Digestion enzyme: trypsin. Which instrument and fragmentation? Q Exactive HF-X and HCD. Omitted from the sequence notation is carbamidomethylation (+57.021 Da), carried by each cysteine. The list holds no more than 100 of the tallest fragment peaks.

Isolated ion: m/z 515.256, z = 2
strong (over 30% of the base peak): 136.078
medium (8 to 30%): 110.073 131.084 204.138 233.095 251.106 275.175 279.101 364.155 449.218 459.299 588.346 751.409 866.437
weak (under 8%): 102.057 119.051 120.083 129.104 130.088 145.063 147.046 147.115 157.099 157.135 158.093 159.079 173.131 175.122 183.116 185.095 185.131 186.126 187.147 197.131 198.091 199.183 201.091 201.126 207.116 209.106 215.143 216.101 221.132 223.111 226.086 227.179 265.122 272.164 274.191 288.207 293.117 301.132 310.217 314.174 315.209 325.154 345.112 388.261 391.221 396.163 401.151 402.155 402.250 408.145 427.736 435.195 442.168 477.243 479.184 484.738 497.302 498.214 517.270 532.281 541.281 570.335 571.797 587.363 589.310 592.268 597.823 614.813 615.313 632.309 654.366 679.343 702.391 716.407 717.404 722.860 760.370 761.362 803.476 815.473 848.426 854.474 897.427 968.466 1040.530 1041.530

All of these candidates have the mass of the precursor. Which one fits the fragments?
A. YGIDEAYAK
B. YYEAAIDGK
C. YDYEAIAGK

C.

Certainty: 99%
Ion assignments:
102.057 → E immonium
129.104 → y1-H2O
130.088 → y1-NH3
136.078 → Y immonium
147.115 → y1
157.135 → int. AI-CO
185.131 → int. AI
186.126 → y2-H2O
201.091 → int. EA
204.138 → y2
251.106 → a2
265.122 → int. YE-CO
275.175 → y3
279.101 → b2
293.117 → int. YE
314.174 → int. EAI
364.155 → int. YEA
388.261 → y4
408.145 → int. DYE
442.168 → b3
459.299 → y5
477.243 → int. YEAI
479.184 → int. DYEA
570.335 → y6-H2O
588.346 → y6
751.409 → y7
848.426 → y8-H2O
866.437 → y8